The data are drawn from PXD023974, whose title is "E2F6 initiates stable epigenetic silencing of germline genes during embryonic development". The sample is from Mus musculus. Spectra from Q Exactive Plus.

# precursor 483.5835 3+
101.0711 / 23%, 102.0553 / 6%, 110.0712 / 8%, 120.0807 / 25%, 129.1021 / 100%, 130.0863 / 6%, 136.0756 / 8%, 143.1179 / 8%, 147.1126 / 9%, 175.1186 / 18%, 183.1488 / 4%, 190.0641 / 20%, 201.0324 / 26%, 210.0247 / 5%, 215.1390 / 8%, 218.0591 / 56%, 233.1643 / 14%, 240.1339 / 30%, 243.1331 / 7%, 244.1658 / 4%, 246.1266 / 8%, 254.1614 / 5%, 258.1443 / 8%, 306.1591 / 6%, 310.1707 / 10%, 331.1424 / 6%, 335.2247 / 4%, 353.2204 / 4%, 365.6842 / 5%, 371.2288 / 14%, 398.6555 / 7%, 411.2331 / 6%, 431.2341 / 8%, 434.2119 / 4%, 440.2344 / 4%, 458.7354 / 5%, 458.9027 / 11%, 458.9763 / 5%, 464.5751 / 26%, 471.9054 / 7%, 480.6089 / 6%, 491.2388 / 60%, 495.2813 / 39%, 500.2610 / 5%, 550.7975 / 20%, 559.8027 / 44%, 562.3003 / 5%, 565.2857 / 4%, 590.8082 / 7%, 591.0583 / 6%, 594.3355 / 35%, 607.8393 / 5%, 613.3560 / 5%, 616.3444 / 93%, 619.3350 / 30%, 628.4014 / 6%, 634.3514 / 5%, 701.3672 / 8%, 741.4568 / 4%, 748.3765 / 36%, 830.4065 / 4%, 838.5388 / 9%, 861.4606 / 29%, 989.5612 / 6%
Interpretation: GC[Carbamidomethyl]LEKIEKGQMR
P(correct): 0.99
Modifications: carbamidomethylation on C2 | Elemental formula: C59H105N19O19S2 | Monoisotopic mass: 1447.7276 Da | Error: +0.8 ppm | Backbone bonds with an ion: 10 of 11 | Measured neutral mass: 1447.729 Da
Peaks accounted for:
175.1186 y1
306.1591 y2
491.2388 y4
246.1266 y4++
619.3350 y5
310.1707 y5++
748.3765 y6
861.4606 y7
431.2341 y7++
989.5612 y8
495.2813 y8++
559.8027 y9++
616.3444 y10++
411.2331 y10+++
464.5751 y11+++
218.0591 b2
331.1424 b3
701.3672 b6
830.4065 b7
365.6842 y6-H2O++
550.7975 y9-H2O++
190.0641 a2
215.1390 internal-LE-CO
240.1339 internal-EK-H2O
243.1331 internal-LE
258.1443 internal-EK
353.2204 internal-LEK-H2O
371.2288 internal-LEK
101.0711 imm. Q
102.0553 imm. E